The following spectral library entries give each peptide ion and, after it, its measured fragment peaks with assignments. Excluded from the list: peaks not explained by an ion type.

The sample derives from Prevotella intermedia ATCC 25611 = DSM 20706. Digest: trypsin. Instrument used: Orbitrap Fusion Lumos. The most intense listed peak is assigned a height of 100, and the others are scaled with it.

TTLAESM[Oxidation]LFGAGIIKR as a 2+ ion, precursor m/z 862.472
120.080	15	imm F
175.118	45	y1
185.091	19	b2-H2O
197.128	17	internal TL-H2O
203.102	35	b2
215.138	16	internal TL
298.175	46	b3-H2O
303.213	16	y2
316.185	20	b3
387.222	24	b4
416.295	15	y3
586.401	22	y5
657.437	15	y6
704.883	14	y13 2+
714.458	100	y7
830.470	29	prec-CH4SO 2+
974.608	52	y9
1057.642	26	y10-CH4SO
1121.637	14	y10
1144.675	67	y11-CH4SO
1208.672	40	y11
1273.714	47	y12-CH4SO
1337.713	24	y12
1344.757	25	y13-CH4SO
1408.750	28	y13
Probability correct: 99%